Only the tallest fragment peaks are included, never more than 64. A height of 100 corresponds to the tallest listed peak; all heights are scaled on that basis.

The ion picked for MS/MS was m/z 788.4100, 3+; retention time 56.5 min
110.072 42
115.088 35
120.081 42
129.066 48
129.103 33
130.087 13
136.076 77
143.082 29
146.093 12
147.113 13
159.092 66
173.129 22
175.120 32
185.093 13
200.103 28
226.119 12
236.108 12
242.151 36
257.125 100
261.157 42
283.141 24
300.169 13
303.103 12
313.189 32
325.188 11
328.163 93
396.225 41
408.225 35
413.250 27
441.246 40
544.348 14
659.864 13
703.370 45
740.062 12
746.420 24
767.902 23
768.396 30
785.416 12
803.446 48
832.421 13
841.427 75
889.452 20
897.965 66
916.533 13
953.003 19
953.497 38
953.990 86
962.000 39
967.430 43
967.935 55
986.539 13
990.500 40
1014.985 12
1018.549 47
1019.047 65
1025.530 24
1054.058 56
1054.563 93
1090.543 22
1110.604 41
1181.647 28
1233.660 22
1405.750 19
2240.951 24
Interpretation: GAQALQLFESHAGHLGPQLFNK
Match confidence: 90%
Alternatives: nothing close
Monoisotopic mass: 2362.2182 Da | Mass error: -4.2 ppm | Intensity explained: 68% | Organism: Homo sapiens | Observed mass: 2362.208 Da | Residues whose order the peaks leave open: G1-A2, G13-H14, Q18-L19
Identified fragments: Imm-H at 110.072 | Imm-F at 120.081 | b2 at 129.066 | y1-H2O at 129.103 | y1-NH3 at 130.087 | y1 at 147.113 | internal AQ at 200.103 | internal PQ at 226.119 | internal LQ at 242.151 | b3 at 257.125 | y2 at 261.157 | internal GPQ at 283.141 | a4 at 300.169 | internal QAL at 313.189 | y5²⁺ at 325.188 | b4 at 328.163 | internal LGPQ at 396.225 | y3 at 408.225 | a5 at 413.250 | b5 at 441.246 | y12²⁺ at 659.864 | y13²⁺ at 703.370 | y6 at 746.420 | y14²⁺ at 767.902 | y7 at 803.446 | y15-H2O²⁺ at 832.421 | y15²⁺ at 841.427 | y16-NH3²⁺ at 889.452 | y16²⁺ at 897.965 | y8 at 916.533 | y17-H2O²⁺ at 953.003 | y17-NH3²⁺ at 953.497 | y17²⁺ at 962.000 | y18²⁺ at 1018.549 | y18²⁺ iso1 at 1019.047 | y19²⁺ at 1054.058 | y19²⁺ iso1 at 1054.563 | y10 at 1110.604 | y11 at 1181.647 | y13 at 1405.750

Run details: Sample from Homo sapiens. Which fragmentation method? HCD.